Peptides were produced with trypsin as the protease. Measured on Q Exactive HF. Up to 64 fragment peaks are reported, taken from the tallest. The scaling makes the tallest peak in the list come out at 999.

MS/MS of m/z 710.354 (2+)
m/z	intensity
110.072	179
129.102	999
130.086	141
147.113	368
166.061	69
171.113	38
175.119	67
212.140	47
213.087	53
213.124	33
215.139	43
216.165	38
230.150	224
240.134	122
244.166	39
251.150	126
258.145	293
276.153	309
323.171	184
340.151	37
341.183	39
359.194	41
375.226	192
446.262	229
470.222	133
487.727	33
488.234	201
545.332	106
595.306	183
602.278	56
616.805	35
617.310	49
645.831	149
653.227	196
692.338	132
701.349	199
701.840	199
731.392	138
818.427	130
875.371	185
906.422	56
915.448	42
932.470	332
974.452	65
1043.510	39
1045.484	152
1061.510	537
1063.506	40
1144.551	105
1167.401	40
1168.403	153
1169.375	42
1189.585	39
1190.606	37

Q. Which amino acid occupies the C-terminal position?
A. Lysine, i.e. K.

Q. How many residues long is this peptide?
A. Peptide length = 13 residues.

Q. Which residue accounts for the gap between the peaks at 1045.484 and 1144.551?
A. They sit 99.067 apart, and that matches valine (V) (residue mass 99.068).

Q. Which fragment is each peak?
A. 147.113: y1 +K, 276.153: y2 +E, 375.226: y3 +V, 446.262: y4 +A, 545.332: y5 +V, 731.392: y7 +GE, 818.427: y8 +S, 932.470: y9 +N, 1061.510: y10 +E, 595.306: y11^2+ +K, 645.831: y12^2+ +T, 359.194: b3 +[Acetyl]-STK, 488.234: b4 +E, 602.278: b5 +N, 875.371: b8 +SGE, 974.452: b9 +V, 487.727: b9^2+, 1045.484: b10 +A, 1144.551: b11 +V, 129.102: y1-H2O, 130.086: y1-NH3, 258.145: y2-H2O, 915.448: y9-NH3, 1043.510: y10-H2O, 213.087: b2-H2O, 341.183: b3-H2O, 470.222: b4-H2O, 701.349: prec-H2O^2+, 701.840: prec-NH3^2+, 171.113: internal VA, 212.140: internal TK-H2O, 230.150: internal TK

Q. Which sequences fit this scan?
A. [Acetyl]-STKENSGEVAVEK (confidence 0.99)